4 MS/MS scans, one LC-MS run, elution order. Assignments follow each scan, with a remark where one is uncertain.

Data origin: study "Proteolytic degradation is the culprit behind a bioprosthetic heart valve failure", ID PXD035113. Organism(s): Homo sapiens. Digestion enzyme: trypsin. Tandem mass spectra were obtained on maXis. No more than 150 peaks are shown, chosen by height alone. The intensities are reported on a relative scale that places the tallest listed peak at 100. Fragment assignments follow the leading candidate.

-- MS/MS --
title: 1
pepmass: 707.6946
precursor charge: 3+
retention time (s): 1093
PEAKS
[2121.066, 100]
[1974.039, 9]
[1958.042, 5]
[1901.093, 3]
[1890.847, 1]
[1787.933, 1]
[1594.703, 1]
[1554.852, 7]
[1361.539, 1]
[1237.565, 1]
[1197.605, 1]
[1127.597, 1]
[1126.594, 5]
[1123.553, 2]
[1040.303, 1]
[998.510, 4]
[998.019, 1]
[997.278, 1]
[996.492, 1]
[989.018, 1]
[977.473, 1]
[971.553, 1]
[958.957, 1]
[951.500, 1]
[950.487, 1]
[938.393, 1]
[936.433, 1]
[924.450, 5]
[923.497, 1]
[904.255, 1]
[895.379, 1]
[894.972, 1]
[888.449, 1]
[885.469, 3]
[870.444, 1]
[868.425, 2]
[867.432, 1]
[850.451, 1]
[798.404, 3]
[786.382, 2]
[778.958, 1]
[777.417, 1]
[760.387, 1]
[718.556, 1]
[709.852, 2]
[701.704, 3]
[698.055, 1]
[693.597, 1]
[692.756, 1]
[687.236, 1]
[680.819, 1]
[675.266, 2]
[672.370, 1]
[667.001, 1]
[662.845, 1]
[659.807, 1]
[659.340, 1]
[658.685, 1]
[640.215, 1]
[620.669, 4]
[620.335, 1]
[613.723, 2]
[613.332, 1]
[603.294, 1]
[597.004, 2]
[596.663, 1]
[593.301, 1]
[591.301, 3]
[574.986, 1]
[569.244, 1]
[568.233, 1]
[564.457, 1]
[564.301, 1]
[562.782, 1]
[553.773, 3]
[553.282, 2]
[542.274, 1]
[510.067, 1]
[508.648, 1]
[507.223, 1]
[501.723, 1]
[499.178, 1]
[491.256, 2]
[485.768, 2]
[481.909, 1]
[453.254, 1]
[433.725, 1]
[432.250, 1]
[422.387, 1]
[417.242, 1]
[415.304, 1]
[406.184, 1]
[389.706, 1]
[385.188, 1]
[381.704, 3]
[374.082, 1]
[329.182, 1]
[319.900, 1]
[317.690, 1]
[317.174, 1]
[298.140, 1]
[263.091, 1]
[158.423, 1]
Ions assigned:
263.091,y2
568.233,y5
924.450,y8
1123.553,y10
798.404,b7
998.510,b9
1126.594,b10
1197.605,b11
777.417,b14²⁺
1787.933,b16
1974.039,b18
977.473,y9-H2O
553.282,y10-H2O²⁺
553.773,y10-NH3²⁺
867.432,b8-H2O
868.425,b8-NH3
491.256,b9-NH3²⁺
885.469,b16-H2O²⁺
701.704,parent-H2O³⁺
2121.066,parent
329.182,internal-SLQ
1127.597,b10+i
Plausible peptides:
1. VLRENADSLQASLRPHADE | 0.90
Modified residues: none; Matched intensity: 65%; Source protein: Apolipoprotein A-IV (APOA4, P06727); Protein positions: 167-185; Measured neutral mass: 2120.062 Da

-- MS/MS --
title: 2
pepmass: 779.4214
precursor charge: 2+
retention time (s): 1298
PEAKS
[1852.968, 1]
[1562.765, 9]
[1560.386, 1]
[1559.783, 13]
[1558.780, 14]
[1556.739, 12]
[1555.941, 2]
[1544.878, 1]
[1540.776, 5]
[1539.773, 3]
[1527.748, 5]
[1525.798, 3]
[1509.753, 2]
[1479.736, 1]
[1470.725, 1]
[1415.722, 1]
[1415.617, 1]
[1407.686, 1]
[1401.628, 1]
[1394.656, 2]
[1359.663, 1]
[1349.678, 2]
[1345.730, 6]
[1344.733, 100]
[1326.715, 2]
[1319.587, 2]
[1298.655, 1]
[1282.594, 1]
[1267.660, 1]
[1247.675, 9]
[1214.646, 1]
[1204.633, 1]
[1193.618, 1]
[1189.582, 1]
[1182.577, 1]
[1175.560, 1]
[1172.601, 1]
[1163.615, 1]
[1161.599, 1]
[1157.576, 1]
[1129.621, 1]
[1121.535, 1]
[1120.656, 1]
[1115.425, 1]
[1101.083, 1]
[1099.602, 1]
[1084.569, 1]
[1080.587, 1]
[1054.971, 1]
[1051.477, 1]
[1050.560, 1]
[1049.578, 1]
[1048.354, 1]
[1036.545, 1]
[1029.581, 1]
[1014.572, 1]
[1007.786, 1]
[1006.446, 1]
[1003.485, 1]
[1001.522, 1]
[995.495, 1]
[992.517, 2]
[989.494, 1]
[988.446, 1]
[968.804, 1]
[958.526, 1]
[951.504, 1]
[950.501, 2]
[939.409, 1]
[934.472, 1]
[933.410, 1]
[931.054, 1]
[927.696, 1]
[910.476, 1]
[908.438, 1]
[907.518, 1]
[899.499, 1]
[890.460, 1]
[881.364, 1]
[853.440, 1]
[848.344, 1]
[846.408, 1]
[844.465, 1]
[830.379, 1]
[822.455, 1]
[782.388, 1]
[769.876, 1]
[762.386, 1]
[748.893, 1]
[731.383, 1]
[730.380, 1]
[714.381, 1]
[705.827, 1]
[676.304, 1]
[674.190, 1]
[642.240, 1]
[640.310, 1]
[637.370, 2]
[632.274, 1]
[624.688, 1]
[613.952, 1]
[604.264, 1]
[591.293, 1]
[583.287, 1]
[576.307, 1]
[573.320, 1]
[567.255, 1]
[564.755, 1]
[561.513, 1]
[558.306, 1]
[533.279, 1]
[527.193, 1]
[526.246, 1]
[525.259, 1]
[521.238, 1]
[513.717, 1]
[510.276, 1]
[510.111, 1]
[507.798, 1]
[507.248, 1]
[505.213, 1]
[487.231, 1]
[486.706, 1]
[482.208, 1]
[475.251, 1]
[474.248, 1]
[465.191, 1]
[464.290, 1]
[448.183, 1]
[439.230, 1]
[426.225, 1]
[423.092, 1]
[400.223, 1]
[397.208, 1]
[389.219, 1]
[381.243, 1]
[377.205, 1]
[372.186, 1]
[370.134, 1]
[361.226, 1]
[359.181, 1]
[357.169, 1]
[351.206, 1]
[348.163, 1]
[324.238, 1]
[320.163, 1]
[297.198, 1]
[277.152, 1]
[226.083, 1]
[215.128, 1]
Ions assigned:
637.370,y5
822.455,y7
950.501,y8
1049.578,y9
1247.675,y11
1344.733,y12
1326.715,y12-H2O
951.504,y8+i
1345.730,y12+i
Plausible peptides:
1. VNPPTVQNAYIVSR | 0.80
Measured neutral mass: 1556.828 Da

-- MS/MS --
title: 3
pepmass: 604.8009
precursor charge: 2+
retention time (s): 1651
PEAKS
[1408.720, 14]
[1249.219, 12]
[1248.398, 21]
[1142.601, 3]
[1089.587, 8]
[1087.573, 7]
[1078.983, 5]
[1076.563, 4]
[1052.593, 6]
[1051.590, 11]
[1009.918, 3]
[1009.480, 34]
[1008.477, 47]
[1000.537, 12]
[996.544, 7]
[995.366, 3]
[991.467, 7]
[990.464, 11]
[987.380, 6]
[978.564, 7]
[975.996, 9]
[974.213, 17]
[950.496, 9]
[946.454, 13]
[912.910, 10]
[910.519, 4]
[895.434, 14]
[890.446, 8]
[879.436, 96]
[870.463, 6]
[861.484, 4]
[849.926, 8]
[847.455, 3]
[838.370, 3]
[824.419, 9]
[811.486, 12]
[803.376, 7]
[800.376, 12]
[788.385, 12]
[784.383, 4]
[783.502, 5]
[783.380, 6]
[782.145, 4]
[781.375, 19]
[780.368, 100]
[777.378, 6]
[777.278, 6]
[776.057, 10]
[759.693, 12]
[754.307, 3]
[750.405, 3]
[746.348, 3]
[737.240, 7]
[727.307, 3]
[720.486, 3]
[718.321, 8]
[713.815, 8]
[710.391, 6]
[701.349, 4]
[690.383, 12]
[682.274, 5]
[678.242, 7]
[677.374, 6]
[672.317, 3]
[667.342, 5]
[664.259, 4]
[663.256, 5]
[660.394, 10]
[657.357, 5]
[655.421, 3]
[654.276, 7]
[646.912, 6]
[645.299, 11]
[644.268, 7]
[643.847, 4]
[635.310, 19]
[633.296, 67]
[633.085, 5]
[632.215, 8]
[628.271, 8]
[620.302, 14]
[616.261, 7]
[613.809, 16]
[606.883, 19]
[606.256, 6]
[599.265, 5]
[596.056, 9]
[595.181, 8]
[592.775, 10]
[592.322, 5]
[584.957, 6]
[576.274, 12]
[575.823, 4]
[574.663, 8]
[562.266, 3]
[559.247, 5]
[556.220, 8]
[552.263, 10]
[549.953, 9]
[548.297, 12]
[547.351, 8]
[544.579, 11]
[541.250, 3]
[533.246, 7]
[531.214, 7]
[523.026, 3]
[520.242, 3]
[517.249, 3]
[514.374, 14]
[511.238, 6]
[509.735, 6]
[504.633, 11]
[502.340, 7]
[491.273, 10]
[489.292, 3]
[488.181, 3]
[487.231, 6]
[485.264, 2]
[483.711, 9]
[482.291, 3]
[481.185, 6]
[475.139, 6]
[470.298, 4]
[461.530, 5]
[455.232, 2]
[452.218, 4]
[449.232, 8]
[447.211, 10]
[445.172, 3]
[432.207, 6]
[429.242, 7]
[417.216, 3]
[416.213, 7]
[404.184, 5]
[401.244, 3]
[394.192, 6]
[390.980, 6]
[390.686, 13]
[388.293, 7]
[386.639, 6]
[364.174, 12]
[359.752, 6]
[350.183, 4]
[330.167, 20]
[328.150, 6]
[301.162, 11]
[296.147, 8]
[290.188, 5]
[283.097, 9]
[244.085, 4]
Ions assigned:
576.274,y5
633.296,y6
780.368,y7
390.686,y7²⁺
879.436,y8
1008.477,y9
330.167,b3
429.242,b4
559.247,y5-NH3
616.261,y6-NH3
990.464,y9-H2O
890.446,b8-H2O
781.375,y7+i
991.467,y9-H2O+i
1009.480,y9+i
Plausible peptides:
1. SIEVFGQFN[Ammonia-loss]GK | 0.50
2. SIEVFGQ[Ammonia-loss]FNGK | 0.25
Measured neutral mass: 1207.587 Da

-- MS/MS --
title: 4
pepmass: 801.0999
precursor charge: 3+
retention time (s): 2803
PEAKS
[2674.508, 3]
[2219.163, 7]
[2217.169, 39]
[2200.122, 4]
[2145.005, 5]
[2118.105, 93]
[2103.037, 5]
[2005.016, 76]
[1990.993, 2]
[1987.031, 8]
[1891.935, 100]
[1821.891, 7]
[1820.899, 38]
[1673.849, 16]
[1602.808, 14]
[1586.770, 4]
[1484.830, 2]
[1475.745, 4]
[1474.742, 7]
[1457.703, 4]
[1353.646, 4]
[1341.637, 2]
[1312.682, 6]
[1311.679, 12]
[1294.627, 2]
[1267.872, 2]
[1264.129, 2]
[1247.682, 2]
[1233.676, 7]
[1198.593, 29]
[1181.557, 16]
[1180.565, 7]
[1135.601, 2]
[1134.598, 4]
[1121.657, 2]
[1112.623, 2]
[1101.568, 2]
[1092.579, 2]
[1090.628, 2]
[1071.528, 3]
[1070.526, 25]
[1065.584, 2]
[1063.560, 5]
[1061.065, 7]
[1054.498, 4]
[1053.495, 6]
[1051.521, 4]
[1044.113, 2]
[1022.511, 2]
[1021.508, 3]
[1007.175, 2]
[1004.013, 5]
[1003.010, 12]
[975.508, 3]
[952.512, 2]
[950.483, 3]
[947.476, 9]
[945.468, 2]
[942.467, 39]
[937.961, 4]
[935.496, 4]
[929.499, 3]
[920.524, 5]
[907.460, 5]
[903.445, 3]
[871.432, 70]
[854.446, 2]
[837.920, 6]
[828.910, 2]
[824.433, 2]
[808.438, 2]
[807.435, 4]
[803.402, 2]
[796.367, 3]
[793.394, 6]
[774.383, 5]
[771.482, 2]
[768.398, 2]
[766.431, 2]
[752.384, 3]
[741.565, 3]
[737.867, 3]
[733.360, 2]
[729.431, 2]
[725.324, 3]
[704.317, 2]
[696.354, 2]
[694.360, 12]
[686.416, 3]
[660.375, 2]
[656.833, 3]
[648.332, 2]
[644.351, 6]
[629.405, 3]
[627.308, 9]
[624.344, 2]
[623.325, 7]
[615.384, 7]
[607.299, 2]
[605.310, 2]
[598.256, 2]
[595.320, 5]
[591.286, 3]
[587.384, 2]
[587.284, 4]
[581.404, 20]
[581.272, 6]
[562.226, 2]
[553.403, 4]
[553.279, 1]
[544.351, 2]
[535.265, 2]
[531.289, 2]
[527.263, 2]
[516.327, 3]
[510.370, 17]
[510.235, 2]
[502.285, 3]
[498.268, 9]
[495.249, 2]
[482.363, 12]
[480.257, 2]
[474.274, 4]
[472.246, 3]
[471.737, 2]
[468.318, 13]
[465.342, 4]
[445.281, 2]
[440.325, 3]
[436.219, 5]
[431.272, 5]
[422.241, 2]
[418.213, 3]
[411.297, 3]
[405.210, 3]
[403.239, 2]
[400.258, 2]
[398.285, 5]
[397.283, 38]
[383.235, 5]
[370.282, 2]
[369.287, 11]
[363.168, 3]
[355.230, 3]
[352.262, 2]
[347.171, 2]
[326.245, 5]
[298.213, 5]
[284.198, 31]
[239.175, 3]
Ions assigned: none made
Plausible peptides: no confident match
Measured neutral mass: 2400.278 Da